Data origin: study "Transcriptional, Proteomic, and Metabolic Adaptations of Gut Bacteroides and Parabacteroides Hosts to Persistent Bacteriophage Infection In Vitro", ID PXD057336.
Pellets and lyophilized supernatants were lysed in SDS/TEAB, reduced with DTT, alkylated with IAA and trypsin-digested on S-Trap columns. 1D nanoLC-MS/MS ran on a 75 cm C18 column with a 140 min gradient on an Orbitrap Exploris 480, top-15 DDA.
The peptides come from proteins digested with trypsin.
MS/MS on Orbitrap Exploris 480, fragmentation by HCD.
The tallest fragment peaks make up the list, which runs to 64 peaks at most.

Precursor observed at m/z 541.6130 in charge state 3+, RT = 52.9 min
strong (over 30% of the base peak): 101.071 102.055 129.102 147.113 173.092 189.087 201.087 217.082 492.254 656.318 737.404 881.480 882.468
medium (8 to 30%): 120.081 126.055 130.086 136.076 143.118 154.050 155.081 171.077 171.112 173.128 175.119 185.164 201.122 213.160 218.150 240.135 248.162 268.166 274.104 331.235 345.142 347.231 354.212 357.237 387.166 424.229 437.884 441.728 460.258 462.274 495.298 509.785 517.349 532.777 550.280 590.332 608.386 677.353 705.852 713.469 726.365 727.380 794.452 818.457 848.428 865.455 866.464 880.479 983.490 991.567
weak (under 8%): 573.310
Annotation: y1 (175.119); y4 (517.349); y6 (713.469); y6^2 (357.237); y8 (991.567); b2 (201.087); a2 (173.092); immonium E (102.055); immonium Y (136.076)
Sequences that fit:
#1 AENGM[+15.9949]IYDPVTIKR: 90%
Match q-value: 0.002; Order not fixed by the main ion series: A1-E2, N3-I6, Y7-D8, P9-V10, T11-K13